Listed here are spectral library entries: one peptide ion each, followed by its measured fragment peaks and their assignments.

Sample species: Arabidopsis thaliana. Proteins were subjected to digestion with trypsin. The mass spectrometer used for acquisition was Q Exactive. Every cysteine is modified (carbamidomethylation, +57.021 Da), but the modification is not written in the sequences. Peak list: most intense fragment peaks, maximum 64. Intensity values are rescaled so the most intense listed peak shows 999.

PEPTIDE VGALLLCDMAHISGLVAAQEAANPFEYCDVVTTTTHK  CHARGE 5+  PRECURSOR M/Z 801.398
	1698.81   193
	1697.79   160 "y14"
	1552.80   87
	1551.78   83 "b15"
	1453.67   270 "y12"
	1439.74   93
	1435.63   71 "y12-H2O"
	1381.71   71 "b13"
	1324.62   520 "y11"
	1211.59   79
	1197.57   80
	1161.57   309 "y10"
	1098.51   79
	1084.50   88
	1042.49   131
	1002.54   87
	1001.52   213 "y9"
	991.50   70
	985.43   185
	957.52   90
	942.44   92
	906.42   224 "y15^2"
	886.51   148 "y8"
	878.44   250
	861.97   147
	861.46   168 "b17^2"
	849.40   999 "y14^2"
	841.38   85
	825.94   204 "b16^2"
	812.29   87
	811.94   162
	804.79   93
	789.42   70
	787.44   334 "y7"
	776.41   336 "b15^2"
	762.41   248
	719.86   278 "b14^2"
	710.86   404 "b14-H2O^2"
	691.85   79
	688.37   586 "y6"
	591.29   72 "b11^2"
	587.32   257 "y5"
	557.33   92
	486.27   81 "y4"
	454.30   174 "b5"
	385.22   81 "y3"
	383.16   75
	374.17   331 "internal-PFE"
	355.23   190 "internal-GALL"
	341.22   202 "b4"
	329.15   180 "internal-AQE"
	313.23   153 "a4"
	258.11   229 "internal-QE"
	245.13   153 "internal-PF"
	242.15   204 "internal-GAL"
	241.08   97
	228.13   411 "b3"
	217.13   95 "internal-PF-CO"
	200.10   215 "internal-AQ"
	186.09   68 "internal-AN"
	157.10   217 "b2"
	143.08   80 "internal-AA"
	136.08   88 "imm(Y)"
	120.08   308 "imm(F)"
Match probability: 99%

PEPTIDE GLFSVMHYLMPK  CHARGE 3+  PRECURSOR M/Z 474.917
	1018.54   20 "y8"
	1009.46   17
	919.46   89 "y7"
	878.43   91
	862.40   61
	860.41   25
	850.45   18
	788.41   138 "y6"
	765.34   89
	747.34   22
	737.35   28
	731.36   126
	713.36   18
	676.30   88
	651.36   140 "y5"
	644.32   15
	618.27   87
	602.28   29
	600.29   16
	590.28   23
	574.28   22
	553.28   86 "y9^2"
	545.26   206 "internal-MHYL"
	531.24   21
	517.27   23
	509.77   20 "y8^2"
	488.29   50 "y4"
	460.23   65 "y7^2"
	455.21   20 "internal-SVMH"
	432.17   79 "internal-MHY"
	427.21   18
	425.73   16
	414.22   89 "internal-HYL"
	396.21   57
	394.71   92 "y6^2"
	375.21   73 "y3"
	368.18   16 "internal-VMH"
	316.17   95
	301.13   74 "internal-HY"
	277.16   18 "internal-YL"
	269.11   65 "internal-MH"
	252.08   17
	249.16   16 "internal-YL-CO"
	244.17   575 "y2"
	241.11   15 "internal-MH-CO"
	235.11   94 "internal-FS"
	233.16   18
	226.16   171 "y2-H2O"
	217.10   74 "internal-FS-H2O"
	207.11   120 "internal-FS-CO"
	203.12   16
	187.11   73 "internal-SV"
	171.11   141 "b2"
	162.09   28
	159.11   165 "internal-SV-CO"
	147.11   156 "y1"
	143.12   999 "a2"
	136.08   53 "imm(Y)"
	130.09   50 "y1-NH3"
	129.10   151 "y1-H2O"
	120.08   717 "imm(F)"
	120.07   26
Match probability: 99%

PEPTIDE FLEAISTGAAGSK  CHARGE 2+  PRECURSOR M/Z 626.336
	991.51   506 "y11"
	974.51   37
	973.48   80 "y11-H2O"
	862.46   383 "y10"
	793.44   29
	791.43   352 "y9"
	718.37   30
	678.35   818 "y8"
	591.31   188 "y7"
	490.26   187 "y6"
	461.24   169 "b4"
	433.24   93 "y5"
	390.20   181 "b3"
	362.20   167 "y4"
	314.17   118 "internal-LEA"
	291.17   134 "y3"
	261.16   514 "b2"
	243.13   49 "internal-LE"
	233.17   999 "a2"
	215.14   39 "internal-LE-CO"
	201.12   31 "internal-IS"
	201.09   53 "internal-EA"
	175.12   46
	173.09   26 "internal-EA-CO"
	147.11   32 "y1"
	136.08   182
	135.50   26
	129.10   52 "y1-H2O"
	120.08   809 "imm(F)"
Match probability: 99%

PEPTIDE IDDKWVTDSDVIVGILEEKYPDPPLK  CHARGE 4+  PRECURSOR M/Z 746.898
	1499.82   28 "y13+i"
	1498.81   27 "y13"
	1328.71   40 "y11"
	1274.60   77 "b11"
	1257.67   61
	1245.48   95
	1215.63   61 "y10"
	1175.53   176 "b10"
	1157.52   30 "b10-H2O"
	1144.59   114
	1086.59   44 "y9"
	1062.44   36
	1046.52   63
	1045.54   100
	978.32   34
	973.46   25 "b8"
	957.55   39 "y8"
	947.40   35
	932.52   53
	896.47   28
	875.42   36
	858.43   32 "b7"
	855.99   47 "y15^2"
	847.29   118
	833.44   62
	829.45   75 "y7"
	799.45   85 "y14^2"
	757.39   100 "b6"
	749.91   77 "y13^2"
	686.33   42
	669.31   35
	666.39   82 "y6"
	658.32   41 "b5"
	637.15   28
	633.29   31
	623.25   31
	588.27   48 "b10^2"
	504.25   30 "internal-KYPD"
	472.24   30 "b4"
	454.30   999 "y4"
	436.30   53 "y4-H2O"
	419.14   31 "internal-TDSD"
	383.27   26 "internal-IVGI"
	357.25   70 "y3"
	326.21   84
	308.20   26 "internal-PPL"
	270.18   81 "internal-IVG"
	268.17   54
	243.13   25 "internal-LE"
	240.13   26
	229.12   47 "b2"
	217.08   31 "internal-TD"
	213.16   46 "internal-VI"
	211.15   28 "internal-PL"
	201.12   47 "a2"
	185.17   64 "internal-VI-CO"
	183.15   53 "internal-PL-CO"
	171.11   25 "internal-GI"
	159.09   28 "imm(W)"
	155.08   40
	147.11   36 "y1"
	136.08   31 "imm(Y)"
	129.10   97 "y1-H2O"
	120.08   61
Match probability: 99%

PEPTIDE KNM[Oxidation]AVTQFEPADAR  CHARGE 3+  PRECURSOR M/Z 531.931
	936.47   29 "b8"
	933.48   135
	847.46   53
	807.42   31
	806.38   66
	805.39   191 "y7"
	793.38   84
	790.39   67
	789.40   195 "b7"
	773.39   51
	772.37   25 "b7-NH3"
	759.42   63
	737.31   86
	725.40   25 "b7-CH4SO"
	692.35   24
	679.35   32
	666.28   25
	662.35   24
	661.34   61 "b6"
	658.31   126 "y6"
	643.32   73 "b6-H2O"
	640.30   28 "y6-H2O"
	580.28   80
	560.29   211 "b5"
	551.25   28
	545.27   26
	529.28   999 "y5"
	512.25   57 "y5-NH3"
	496.29   66 "b5-CH4SO"
	461.22   121 "b4"
	432.22   89 "y4"
	386.20   29 "b7-H2O^2"
	365.19   25
	361.18   31 "y3"
	333.12   35 "internal-NM[Oxidation]A"
	331.17   56 "b6^2"
	322.17   84 "b6-H2O^2"
	307.15   49
	299.14   88
	288.20   71
	284.12   68 "internal-PAD"
	277.12   78 "internal-FE"
	266.65   62
	265.14   168 "y5^2"
	262.09   32 "internal-NM[Oxidation]"
	246.16   750 "y2"
	239.12   28
	230.11   117 "internal-TQ"
	212.10   32 "internal-TQ-H2O"
	204.13   35
	201.12   31 "internal-VT"
	200.14   32
	187.07   52 "internal-AD"
	175.12   192 "y1"
	171.11   27 "internal-AV"
	169.10   26 "internal-PA"
	159.08   50 "internal-AD-CO"
	158.09   68 "y1-NH3"
	147.11   113
	136.08   272
	130.09   70
	129.10   344
	129.07   69
	120.08   608 "imm(F)"
Match probability: 99%

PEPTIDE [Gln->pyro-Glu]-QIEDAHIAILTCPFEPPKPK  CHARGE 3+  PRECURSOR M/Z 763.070
	1348.66   50 "b12"
	1331.67   60
	1330.71   147
	1239.63   49
	1229.69   73
	1200.61   83 "y10"
	1188.63   62 "b11"
	1170.62   272 "b11-H2O"
	1130.61   113
	1110.52   48
	1100.56   48
	1099.57   98 "y9"
	1087.59   276 "b10"
	1084.65   80
	1015.57   47
	985.58   112
	974.50   704 "b9"
	961.51   140
	946.49   73
	939.54   840 "y8"
	916.51   112
	914.53   66
	861.41   696 "b8"
	843.48   51
	842.49   134 "y7"
	790.38   358 "b7"
	714.39   59
	696.39   90
	695.42   121 "y6"
	677.40   73 "y6-H2O"
	677.29   299 "b6"
	649.30   82 "a6"
	566.37   999 "y5"
	550.28   54 "y9^2"
	548.36   60
	470.27   172 "y8^2"
	469.32   95 "y4"
	438.27   51
	389.18   106
	374.17   137 "internal-PFE"
	323.21   458 "internal-PPK"
	298.18   48
	283.69   49 "y5^2"
	260.20   62
	245.13   167 "internal-PF"
	244.17   200 "y2"
	227.18   51 "internal-IL"
	226.16   256 "y2-H2O"
	218.06   50
	217.13   186 "internal-PF-CO"
	213.16   54
	199.18   109 "internal-IL-CO"
	199.11   53
	197.13   157 "a2"
	187.15   60
	185.16   123
	175.12   85
	169.13   50
	147.11   132 "y1"
	136.08   80
	133.04   341 "imm(C(cam))"
	130.09   56 "y1-NH3"
	129.10   187 "y1-H2O"
	120.08   173 "imm(F)"
Match probability: 99%